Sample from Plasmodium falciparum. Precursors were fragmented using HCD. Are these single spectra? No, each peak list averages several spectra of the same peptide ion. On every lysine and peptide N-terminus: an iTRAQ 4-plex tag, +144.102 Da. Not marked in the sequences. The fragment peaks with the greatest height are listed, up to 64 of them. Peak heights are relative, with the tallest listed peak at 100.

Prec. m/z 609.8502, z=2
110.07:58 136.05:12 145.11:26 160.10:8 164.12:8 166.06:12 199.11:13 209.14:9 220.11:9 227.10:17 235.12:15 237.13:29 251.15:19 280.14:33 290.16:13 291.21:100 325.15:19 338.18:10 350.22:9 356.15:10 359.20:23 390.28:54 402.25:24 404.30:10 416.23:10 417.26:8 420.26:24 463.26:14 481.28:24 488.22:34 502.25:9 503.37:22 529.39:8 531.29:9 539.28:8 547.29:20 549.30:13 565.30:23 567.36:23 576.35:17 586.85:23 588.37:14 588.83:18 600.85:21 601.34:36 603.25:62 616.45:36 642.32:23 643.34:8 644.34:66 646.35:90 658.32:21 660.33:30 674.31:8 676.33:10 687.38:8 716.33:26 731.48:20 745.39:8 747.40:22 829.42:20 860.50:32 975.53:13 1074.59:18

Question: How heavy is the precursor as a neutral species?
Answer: Mass (neutral) 1217.686 Da, computed as (m/z − 1.00728) × 2.

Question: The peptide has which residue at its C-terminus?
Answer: K = lysine.

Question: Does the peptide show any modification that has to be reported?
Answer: Modifications to report: none.

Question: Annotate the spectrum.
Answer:
145.11 tag ion
291.21 y1
390.28 y2
488.22 b3
503.37 y3
600.85 prec-H2O++
601.34 prec-NH3++
603.25 b4
616.45 y4
716.33 b5
731.48 y5
829.42 b6

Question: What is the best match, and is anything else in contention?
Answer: NNDDLIVK
Confidence: 99%
Other contenders: none